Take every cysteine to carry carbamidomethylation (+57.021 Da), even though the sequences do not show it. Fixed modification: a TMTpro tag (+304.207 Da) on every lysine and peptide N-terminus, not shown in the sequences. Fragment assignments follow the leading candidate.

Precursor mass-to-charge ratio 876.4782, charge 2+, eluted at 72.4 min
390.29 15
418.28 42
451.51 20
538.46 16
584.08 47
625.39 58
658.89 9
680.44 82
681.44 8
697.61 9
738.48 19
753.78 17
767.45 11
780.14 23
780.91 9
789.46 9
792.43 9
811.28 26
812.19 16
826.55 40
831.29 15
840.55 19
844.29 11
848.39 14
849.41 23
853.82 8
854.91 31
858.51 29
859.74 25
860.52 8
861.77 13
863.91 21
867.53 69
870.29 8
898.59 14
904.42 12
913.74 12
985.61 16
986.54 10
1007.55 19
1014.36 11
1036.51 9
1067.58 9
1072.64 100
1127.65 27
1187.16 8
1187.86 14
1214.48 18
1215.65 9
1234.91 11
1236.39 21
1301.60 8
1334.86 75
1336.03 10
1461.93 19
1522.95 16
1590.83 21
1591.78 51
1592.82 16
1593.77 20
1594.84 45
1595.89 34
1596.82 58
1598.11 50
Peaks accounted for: 451.51 [y_1], 538.46 [y_2], 625.39 [y_3], 738.48 [y_4], 898.59 [y_5], 985.61 [y_6], 1072.64 [y_7], 1187.86 [y_8], 1334.86 [y_9], 418.28 [b_1], 680.44 [b_3], 767.45 [b_4], 1014.36 [b_6], 1127.65 [b_7], 1214.48 [b_8], 1301.60 [b_9], 390.29 [a_1], 867.53 [prec-H2O++], 681.44 [b_3 M+1], 986.54 [y_6 M+1], 1215.65 [b_8 M+1], 1336.03 [y_9 M+1]
Leading candidate: IFDSSCISSK
Estimated confidence: 99%
Other possibilities: nothing close
Modified residues: only the fixed ones; Elemental formula: C64[13C]14H128N14[15N]4O24S; Error: -0.1 ppm; Intensity explained: 43%; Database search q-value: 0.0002; Species: Homo sapiens; Measured neutral mass: 1750.942 Da; Order not shown by the fragments: none

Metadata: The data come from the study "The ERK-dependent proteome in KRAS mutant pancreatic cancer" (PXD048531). The sample was obtained from Homo sapiens. Recorded for this sample: material: cultured cells; health: pancreatic ductal adenocarcinoma (KRAS mutant); extract: total peptides (global proteome); multiplexed conditions: SCH772984 1 uM vs vehicle (DMSO), 1 h and 24 h; fraction: 16. Enzymatic digestion was performed using trypsin. Instrument: Orbitrap Fusion Lumos; fragmentation: CID. Expect fragment mass errors of up to 0.5 m/z.